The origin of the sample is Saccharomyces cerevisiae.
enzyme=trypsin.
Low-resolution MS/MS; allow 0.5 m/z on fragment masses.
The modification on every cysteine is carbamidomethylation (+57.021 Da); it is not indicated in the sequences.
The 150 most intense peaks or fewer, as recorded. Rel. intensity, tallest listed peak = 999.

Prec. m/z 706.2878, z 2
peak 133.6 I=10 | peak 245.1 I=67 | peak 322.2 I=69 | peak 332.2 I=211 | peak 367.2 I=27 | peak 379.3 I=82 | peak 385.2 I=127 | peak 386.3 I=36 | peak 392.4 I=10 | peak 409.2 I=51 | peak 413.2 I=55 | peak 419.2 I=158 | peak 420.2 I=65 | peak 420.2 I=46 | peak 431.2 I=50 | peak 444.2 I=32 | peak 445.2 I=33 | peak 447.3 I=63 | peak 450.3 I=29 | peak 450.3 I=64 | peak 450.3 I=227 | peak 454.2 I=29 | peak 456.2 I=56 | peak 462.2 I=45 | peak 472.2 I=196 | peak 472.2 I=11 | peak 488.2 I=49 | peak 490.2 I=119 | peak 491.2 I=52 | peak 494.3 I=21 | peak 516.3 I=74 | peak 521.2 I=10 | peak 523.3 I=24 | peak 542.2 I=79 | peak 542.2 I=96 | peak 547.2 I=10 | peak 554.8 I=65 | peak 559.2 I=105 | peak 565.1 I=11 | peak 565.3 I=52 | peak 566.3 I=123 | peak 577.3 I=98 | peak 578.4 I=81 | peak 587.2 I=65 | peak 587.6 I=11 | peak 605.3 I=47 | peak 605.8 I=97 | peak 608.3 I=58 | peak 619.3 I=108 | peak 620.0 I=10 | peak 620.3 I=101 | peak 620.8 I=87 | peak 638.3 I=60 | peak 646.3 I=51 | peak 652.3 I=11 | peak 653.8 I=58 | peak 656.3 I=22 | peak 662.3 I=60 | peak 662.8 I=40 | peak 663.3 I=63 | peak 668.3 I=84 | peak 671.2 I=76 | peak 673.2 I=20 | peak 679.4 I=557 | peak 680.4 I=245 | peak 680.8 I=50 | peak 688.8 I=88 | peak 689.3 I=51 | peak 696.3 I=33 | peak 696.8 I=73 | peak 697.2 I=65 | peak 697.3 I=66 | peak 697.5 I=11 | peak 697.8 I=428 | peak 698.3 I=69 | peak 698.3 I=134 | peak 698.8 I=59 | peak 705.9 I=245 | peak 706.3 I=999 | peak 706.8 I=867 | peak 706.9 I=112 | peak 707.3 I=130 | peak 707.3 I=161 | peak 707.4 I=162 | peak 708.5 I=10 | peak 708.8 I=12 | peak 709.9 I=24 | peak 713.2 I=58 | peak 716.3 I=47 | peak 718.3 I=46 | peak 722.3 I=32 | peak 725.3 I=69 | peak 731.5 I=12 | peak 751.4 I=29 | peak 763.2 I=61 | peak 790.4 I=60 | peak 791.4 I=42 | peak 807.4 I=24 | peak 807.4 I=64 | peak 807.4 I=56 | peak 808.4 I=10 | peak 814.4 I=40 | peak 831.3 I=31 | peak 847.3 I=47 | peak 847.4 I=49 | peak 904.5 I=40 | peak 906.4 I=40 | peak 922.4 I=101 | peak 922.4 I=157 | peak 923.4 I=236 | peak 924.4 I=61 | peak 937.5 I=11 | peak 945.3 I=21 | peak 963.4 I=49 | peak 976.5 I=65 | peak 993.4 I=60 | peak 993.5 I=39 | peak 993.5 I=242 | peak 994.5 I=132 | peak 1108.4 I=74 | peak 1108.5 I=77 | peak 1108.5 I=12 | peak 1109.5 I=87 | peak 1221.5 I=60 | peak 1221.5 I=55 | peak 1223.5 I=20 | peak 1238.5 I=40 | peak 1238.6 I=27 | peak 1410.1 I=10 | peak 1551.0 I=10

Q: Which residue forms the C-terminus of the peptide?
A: The residue is arginine (R).

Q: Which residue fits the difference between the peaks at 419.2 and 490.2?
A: Gap 71.0: alanine (A), residue mass 71.0.

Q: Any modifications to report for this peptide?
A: No, nothing to report.

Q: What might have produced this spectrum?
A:
* SSEDADQNDAGFR | almost certain

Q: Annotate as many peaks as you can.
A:
y2: 322.2
y3: 379.3
y4: 450.3
y5: 565.3
y6: 679.4
y7: 807.4
y8: 922.4
y9: 993.5
y10: 1108.5
y10²⁺: 554.8
y11²⁺: 619.3
y12²⁺: 662.8
b4: 419.2
b5: 490.2
b6: 605.3
b8: 847.4
y6-NH3: 662.3
y7-NH3: 790.4
y8-H2O: 904.5
y9-NH3: 976.5
b5-H2O: 472.2
b6-H2O: 587.2
b7-NH3: 716.3
b9-NH3: 945.3
a5: 462.2
precursor-H2O²⁺: 697.3
b5 isotope: 491.2
y6 isotope: 680.4
y9 isotope: 994.5

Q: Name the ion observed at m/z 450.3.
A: mz=450.3; ion=y4; description=the last 4 residues (AGFR), charge 1+

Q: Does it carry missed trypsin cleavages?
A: Zero missed sites.

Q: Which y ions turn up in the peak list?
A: y2, y3, y4, y5, y6, y7, y8, y9, y10, y11 and y12.

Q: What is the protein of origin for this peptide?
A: Steryl acetyl hydrolase 1 (SAY1, P53324), residues 26 to 38.